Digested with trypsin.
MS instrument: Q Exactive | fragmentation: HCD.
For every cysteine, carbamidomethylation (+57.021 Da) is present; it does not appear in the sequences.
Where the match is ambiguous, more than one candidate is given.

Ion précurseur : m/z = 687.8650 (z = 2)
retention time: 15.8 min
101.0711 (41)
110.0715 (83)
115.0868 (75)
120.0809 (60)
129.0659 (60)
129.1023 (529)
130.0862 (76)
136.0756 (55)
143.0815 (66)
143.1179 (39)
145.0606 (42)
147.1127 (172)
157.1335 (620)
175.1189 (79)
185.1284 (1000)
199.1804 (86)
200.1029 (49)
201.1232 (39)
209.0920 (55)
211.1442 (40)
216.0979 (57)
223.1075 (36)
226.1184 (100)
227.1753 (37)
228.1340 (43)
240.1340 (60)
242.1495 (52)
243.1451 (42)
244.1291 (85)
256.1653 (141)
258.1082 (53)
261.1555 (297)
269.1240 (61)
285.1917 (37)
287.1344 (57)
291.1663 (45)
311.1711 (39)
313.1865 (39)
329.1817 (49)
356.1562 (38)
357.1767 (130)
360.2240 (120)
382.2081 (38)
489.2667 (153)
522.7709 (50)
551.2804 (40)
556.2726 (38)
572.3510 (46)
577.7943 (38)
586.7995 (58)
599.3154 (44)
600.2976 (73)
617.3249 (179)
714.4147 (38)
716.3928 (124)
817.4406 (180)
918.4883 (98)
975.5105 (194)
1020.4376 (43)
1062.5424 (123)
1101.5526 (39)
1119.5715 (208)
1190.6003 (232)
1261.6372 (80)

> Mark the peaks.
mz,ion
185.1284,b2
157.1335,a2
129.1023,y1-H2O
261.1555,y2
1190.6003,y12
1119.5715,y11
975.5105,y9
817.4406,y7
617.3249,y5
147.1127,y1
489.2667,y4
256.1653,b3
357.1767,VQE internal
716.3928,y6
1062.5424,y10
360.2240,y3
918.4883,y8
244.1291,y2-NH3
1261.6372,y13
130.0862,y1-NH3
115.0868,AA-CO internal
600.2976,y5-NH3
143.0815,AA internal
129.0659,AG internal
586.7995,y12-H2O++
216.0979,AGS internal
287.1344,AAGS internal
258.1082,QE internal
522.7709,y10-H2O++
200.1029,AAG internal
329.1817,TVQ internal
599.3154,y5-H2O
228.1340,VQ internal
243.1451,y2-H2O
145.0606,GS internal
101.0711,imm. Q
551.2804,y11-H2O++
313.1865,b4
201.1232,TV internal
1101.5526,y11-H2O
311.1711,TVQ-H2O internal
382.2081,b5-H2O
285.1917,a4

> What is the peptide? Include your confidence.
IAAGSGTTVQEVNK - 0.99

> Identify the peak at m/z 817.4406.
Assignment for m/z 817.4406: y7, i.e. the last 7 residues (TVQEVNK), charge 1+.

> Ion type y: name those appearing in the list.
y1, y2, y3, y4, y5, y6, y7, y8, y9, y10, y11, y12 and y13.

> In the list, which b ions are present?
b2, b3 and b4.

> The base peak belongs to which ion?
Peak at m/z 185.1284, assigned b2: the first 2 residues (IA), charge 1+.